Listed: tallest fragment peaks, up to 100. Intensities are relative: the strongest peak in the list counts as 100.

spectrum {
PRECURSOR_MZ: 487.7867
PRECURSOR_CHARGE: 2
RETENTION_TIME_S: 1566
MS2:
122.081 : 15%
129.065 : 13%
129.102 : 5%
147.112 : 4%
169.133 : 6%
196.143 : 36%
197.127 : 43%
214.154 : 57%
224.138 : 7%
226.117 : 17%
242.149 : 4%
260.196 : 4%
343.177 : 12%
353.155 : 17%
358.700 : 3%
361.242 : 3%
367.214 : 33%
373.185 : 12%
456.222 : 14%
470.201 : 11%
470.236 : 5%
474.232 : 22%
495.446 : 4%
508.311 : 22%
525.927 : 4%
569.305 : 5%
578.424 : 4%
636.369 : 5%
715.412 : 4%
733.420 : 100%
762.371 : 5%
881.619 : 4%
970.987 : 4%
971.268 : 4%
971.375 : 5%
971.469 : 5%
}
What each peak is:
ion	m/z
y1	147.112
y2	260.196
y3	361.242
y4	508.311
y5	636.369
y6	733.420
y6^2	367.214
b2	242.149
y1-H2O	129.102
y6-H2O	715.412
y6-NH3^2	358.700
b2-H2O	224.138
a2	214.154
int. PQ	226.117
int. PQF	373.185
int. PQFT	474.232
Best match: QIPQFTIK (99%)
PTMs: none
Formula: C46H75N11O12
Mass error: -0.8 ppm
Explained intensity: 58%
Bonds covered: 6 of 7
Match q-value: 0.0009
From protein: RING-type domain-containing protein (SS50377_14339, V6LNF5)
Protein positions: 786-793
Residues the ladder does not order: Q1-I2

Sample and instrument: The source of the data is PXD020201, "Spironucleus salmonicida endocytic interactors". The material is from Spironucleus salmonicida. Conditions of this sample: extract: native anti-HA co-immunoprecipitation eluate. Digestion enzyme: trypsin. Source instrument: Orbitrap Fusion Lumos.